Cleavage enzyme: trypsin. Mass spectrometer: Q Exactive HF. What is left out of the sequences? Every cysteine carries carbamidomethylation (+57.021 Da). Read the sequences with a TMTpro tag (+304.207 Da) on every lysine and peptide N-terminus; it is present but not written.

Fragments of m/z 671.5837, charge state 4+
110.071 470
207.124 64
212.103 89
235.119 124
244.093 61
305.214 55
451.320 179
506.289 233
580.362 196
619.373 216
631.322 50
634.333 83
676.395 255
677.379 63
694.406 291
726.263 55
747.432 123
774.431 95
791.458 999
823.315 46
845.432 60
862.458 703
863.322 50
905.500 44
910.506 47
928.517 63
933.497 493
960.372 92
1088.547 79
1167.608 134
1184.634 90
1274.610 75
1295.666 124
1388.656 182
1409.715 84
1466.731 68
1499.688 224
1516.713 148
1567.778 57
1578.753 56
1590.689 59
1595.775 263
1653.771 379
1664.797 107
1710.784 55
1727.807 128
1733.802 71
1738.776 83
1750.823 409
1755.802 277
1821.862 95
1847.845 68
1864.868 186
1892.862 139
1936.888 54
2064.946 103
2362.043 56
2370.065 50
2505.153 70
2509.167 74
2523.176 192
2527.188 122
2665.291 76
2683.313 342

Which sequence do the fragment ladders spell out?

The precursor at m/z 671.5837, charge 4+, has a neutral mass of 2682.306 Da.

y series, read from the C-terminus, starting from water plus a proton (19.018):
y1 451.320: +432.302 = K(+304.21)
y2 580.362: +129.042 = E
y3 694.406: +114.044 = N
y4 791.458: +97.052 = P
y5 928.517: +137.059 = H
y6 1088.547: +160.030 = C(+57.02)
y? 1274.610: +186.063 = a gap that fits W, or A + D, or E + G (order open)
y? 1388.656: +114.046 = N
y? 1516.713: +128.057 = Q
y? 1653.771: +137.058 = H
y? 1750.823: +97.052 = P
y? 1821.862: +71.039 = A
y? 1936.888: +115.026 = D
y? 2064.946: +128.058 = a gap that fits Q, or A + G (order open)
From the last y ion up to MH+: 618.37 = an unread stretch

Reading from the N-terminal end, the b series starts at a proton (1.007):
b2 506.289: +505.282 = a gap that fits N + S, after taking off the terminal +304.21 (order open)
b3 619.373: +113.084 = L/I
b4 676.395: +57.022 = G
b5 747.432: +71.037 = A
b6 862.458: +115.026 = D
b7 933.497: +71.039 = A
b9 1167.608: +234.111 = a gap that fits A + Y, or F + S, or H + P (order open)
b10 1295.666: +128.058 = Q
b11 1409.715: +114.049 = N
b12 1466.731: +57.016 = G
b13 1595.775: +129.044 = E
b14 1755.802: +160.027 = C(+57.02)
b15 1892.862: +137.060 = H

The steps fix [gap 505.282]LGADAPHQNGECHPNEK, where a mass stands for residues that they leave open. I and L are not distinguished.

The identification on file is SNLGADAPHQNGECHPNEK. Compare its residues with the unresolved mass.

505.282: (+304.21)-SN, 505.282 by calculation
Total: 2682.307 Da calculated, 2682.306 Da from the precursor.

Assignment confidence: very strong, 99%
Peak labels:
m/z 451.320: y1
m/z 580.362: y2
m/z 694.406: y3
m/z 791.458: y4
m/z 928.517: y5
m/z 1088.547: y6
m/z 1274.610: y8
m/z 1388.656: y9
m/z 1516.713: y10
m/z 1653.771: y11
m/z 1750.823: y12
m/z 1821.862: y13
m/z 1936.888: y14
m/z 2064.946: y16
m/z 506.289: b2
m/z 619.373: b3
m/z 676.395: b4
m/z 747.432: b5
m/z 862.458: b6
m/z 933.497: b7
m/z 1167.608: b9
m/z 1295.666: b10
m/z 1409.715: b11
m/z 1466.731: b12
m/z 1595.775: b13
m/z 1755.802: b14
m/z 1892.862: b15
m/z 677.379: y3-NH3
m/z 774.431: y4-NH3
m/z 910.506: y5-H2O
m/z 1499.688: y10-NH3
m/z 1733.802: y12-NH3
m/z 845.432: b6-NH3
m/z 1578.753: b13-NH3
m/z 1738.776: b14-NH3
m/z 905.500: a7
m/z 1567.778: a13
m/z 1727.807: a14
m/z 1864.868: a15
m/z 2683.313: precursor
m/z 207.124: PH-CO internal
m/z 212.103: PN internal
m/z 235.119: PH internal
m/z 244.093: NE internal
m/z 110.071: Imm-H
m/z 305.214: intact tag